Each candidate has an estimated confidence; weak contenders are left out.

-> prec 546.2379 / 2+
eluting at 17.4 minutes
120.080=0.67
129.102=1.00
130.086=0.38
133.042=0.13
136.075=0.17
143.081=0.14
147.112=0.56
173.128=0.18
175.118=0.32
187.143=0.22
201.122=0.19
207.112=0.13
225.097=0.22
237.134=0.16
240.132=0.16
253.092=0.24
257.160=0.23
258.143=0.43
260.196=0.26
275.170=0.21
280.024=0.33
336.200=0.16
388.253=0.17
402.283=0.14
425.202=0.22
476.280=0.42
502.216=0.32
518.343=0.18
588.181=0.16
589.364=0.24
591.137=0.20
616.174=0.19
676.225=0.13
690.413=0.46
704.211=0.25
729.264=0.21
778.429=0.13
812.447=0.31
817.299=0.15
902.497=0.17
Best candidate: DHAVDLIQK and an iron(III) ion in place of three protons (+52.911 Da), position not fixed by the fragments
Probability: 90%
Observed mass: 1090.461 Da
Peak annotations:
120.080=0.67 unknown
129.102=1.00 y1-H2O
130.086=0.38 y1-NH3
133.042=0.13 unknown
136.075=0.17 unknown
143.081=0.14 unknown
147.112=0.56 y1
173.128=0.18 unknown
175.118=0.32 unknown
187.143=0.22 unknown
201.122=0.19 unknown
207.112=0.13 unknown
225.097=0.22 a2
237.134=0.16 unknown
240.132=0.16 unknown
253.092=0.24 b2
257.160=0.23 y2-H2O
258.143=0.43 y2-NH3
260.196=0.26 unknown
275.170=0.21 y2
280.024=0.33 unknown
336.200=0.16 unknown
388.253=0.17 y3
402.283=0.14 unknown
425.202=0.22 unknown
476.280=0.42 unknown
502.216=0.32 unknown
518.343=0.18 unknown
588.181=0.16 unknown
589.364=0.24 unknown
591.137=0.20 b5
616.174=0.19 unknown
676.225=0.13 a6
690.413=0.46 unknown
704.211=0.25 b6
729.264=0.21 unknown
778.429=0.13 unknown
812.447=0.31 unknown
817.299=0.15 b7
902.497=0.17 unknown

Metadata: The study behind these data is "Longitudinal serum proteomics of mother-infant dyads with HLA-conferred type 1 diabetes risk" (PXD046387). The sample is from Homo sapiens. Serum proteomes were profiled longitudinally in mother-infant dyads with HLA-conferred type 1 diabetes susceptibility, where infants were weaned to extensively hydrolyzed or regular infant formula. Maternal samples were taken in pregnancy, at delivery and postpartum, and infant samples from cord blood onward, to study feeding effects, dyad correlations and perinatal and age-related changes. Sample details: material: serum; clinical group: HLA-conferred type 1 diabetes risk; time: time of delivery. The proteins were cleaved with trypsin. Recorded with HCD fragmentation (instrument: Q Exactive HF).